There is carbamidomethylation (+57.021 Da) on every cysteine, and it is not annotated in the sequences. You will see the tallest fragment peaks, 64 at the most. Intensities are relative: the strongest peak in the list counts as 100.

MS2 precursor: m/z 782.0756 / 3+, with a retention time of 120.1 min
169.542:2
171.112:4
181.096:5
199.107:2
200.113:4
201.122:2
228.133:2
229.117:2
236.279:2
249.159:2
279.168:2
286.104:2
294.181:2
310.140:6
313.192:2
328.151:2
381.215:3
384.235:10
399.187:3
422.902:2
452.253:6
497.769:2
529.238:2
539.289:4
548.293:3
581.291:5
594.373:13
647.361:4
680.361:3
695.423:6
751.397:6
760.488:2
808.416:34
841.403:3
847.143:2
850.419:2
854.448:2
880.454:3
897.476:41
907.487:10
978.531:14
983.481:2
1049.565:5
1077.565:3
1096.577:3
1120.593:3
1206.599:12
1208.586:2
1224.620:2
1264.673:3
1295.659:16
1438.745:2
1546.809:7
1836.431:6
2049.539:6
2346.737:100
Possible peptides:
* (carb)-RLAPITSDPTEAAAVGAVEASFK, 0.85
Mods: carbamylation on the N-terminus
Molecular formula: C102H166N28O35
Cleavages seen: 18 of 22
Stretches of unproven order: L2-A3, P4-I5, S7-D8, F22-K23
Labelled peaks: 171.112 (internal-AV), 181.096 (internal-PT-H2O), 199.107 (internal-PT), 200.113 (b1), 201.122 (internal-VE-CO), 228.133 (internal-AVG), 229.117 (internal-VE), 294.181 (y2), 310.140 (internal-PTE-H2O), 328.151 (internal-PTE), 381.215 (y3), 384.235 (b3), 399.187 (internal-PTEA), 452.253 (y4), 497.769 (b9++), 539.289 (b10-H2O++), 548.293 (b10++), 581.291 (y5), 594.373 (b5), 680.361 (y6), 695.423 (b6), 751.397 (y7), 808.416 (y8), 880.454 (b8-NH3), 897.476 (b8), 907.487 (y9), 978.531 (y10), 1049.565 (y11), 1077.565 (b10-H2O), 1120.593 (y12), 1206.599 (b11-H2O), 1224.620 (b11), 1295.659 (b12)

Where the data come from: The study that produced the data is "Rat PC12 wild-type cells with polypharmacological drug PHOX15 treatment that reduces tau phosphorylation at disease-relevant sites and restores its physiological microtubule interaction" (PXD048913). Source species: Rattus norvegicus. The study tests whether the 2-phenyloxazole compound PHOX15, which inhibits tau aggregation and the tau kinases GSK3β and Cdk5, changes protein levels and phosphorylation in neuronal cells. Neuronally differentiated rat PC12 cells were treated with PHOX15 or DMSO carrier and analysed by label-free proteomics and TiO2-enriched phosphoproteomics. For digestion, trypsin was used. Instrument used: Q Exactive.